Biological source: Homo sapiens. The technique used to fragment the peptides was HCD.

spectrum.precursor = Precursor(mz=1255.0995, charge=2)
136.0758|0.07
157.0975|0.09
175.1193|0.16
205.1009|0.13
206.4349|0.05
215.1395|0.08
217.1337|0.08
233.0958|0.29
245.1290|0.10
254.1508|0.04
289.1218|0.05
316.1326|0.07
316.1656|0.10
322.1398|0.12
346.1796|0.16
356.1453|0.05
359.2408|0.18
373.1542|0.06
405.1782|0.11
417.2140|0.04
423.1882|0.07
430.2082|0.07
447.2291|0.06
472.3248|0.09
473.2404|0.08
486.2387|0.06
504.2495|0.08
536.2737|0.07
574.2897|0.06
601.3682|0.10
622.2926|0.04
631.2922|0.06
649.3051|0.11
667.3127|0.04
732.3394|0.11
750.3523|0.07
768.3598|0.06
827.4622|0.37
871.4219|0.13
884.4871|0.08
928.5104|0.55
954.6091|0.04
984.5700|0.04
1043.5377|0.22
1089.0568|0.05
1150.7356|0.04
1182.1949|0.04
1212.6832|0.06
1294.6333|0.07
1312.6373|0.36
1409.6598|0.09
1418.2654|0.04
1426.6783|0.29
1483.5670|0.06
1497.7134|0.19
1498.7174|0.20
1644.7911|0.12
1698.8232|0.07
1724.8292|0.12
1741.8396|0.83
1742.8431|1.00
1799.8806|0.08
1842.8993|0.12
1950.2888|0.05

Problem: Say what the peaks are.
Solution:
* 136.0758 = imm Y
* 175.1193 = y1
* 205.1009 = a2
* 215.1395 = int. LT
* 217.1337 = int. PF-CO
* 233.0958 = b2
* 245.1290 = int. PF
* 316.1656 = int. PFA
* 322.1398 = int. TGY
* 346.1796 = b3
* 356.1453 = int. PEE
* 359.2408 = y3
* 417.2140 = int. TPFA
* 423.1882 = int. TGYT
* 430.2082 = int. PFAN
* 447.2291 = b4
* 472.3248 = y4
* 486.2387 = b5-H2O
* 504.2495 = b5
* 601.3682 = y5
* 649.3051 = b6-H2O
* 667.3127 = b6
* 750.3523 = b7-H2O
* 768.3598 = b7
* 827.4622 = y7
* 871.4219 = y16^2
* 928.5104 = y8
* 1043.5377 = y9
* 1294.6333 = y12-H2O
* 1312.6373 = y12
* 1409.6598 = y13-NH3
* 1426.6783 = y13
* 1497.7134 = y14
* 1498.7174 = y14+i
* 1644.7911 = y15
* 1724.8292 = y16-NH3
* 1741.8396 = y16
* 1742.8431 = y16+i
* 1842.8993 = y17

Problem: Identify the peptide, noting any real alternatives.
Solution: TMLTGYTPFANGPDDTPEEILAR (very strong, 99%)

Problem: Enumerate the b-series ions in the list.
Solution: b2, b3, b4, b5, b6 and b7.

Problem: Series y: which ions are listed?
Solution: y1, y3, y4, y5, y7, y8, y9, y12, y13, y14, y15, y16 and y17.